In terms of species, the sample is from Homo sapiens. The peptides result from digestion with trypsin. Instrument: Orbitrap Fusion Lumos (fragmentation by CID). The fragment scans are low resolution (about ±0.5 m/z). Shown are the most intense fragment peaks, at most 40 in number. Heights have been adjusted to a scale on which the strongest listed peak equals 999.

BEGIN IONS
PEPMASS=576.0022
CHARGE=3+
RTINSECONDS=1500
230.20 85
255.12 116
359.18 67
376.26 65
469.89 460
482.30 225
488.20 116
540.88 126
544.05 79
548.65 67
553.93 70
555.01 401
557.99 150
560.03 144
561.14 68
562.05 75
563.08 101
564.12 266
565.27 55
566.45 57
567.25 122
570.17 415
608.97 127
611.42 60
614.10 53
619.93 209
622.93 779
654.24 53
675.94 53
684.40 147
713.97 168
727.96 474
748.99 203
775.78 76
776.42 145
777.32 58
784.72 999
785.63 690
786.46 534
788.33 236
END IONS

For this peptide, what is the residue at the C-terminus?
Arginine, written R.

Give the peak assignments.
m/z 255.12: y2-NH3
m/z 359.18: b1
m/z 469.89: y6^2+
m/z 482.30: y4
m/z 488.20: b2
m/z 553.93: y8-H2O^2+
m/z 563.08: y8^2+
m/z 570.17: parent-H2O^3+
m/z 619.93: y9^2+
m/z 622.93: b7^2+
m/z 684.40: y10^2+
m/z 727.96: b9^2+
m/z 776.42: b10^2+
m/z 788.33: b5

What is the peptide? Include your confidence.
(tmt)-EENGEVK(tmt)PLPR
Match confidence: 99%

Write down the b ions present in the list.
b1, b2, b5, b7, b9 and b10.

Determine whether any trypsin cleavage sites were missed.
Count: 0.

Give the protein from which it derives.
Lysine-specific demethylase RSBN1L (RSBN1L, Q6PCB5), residues 185 to 195.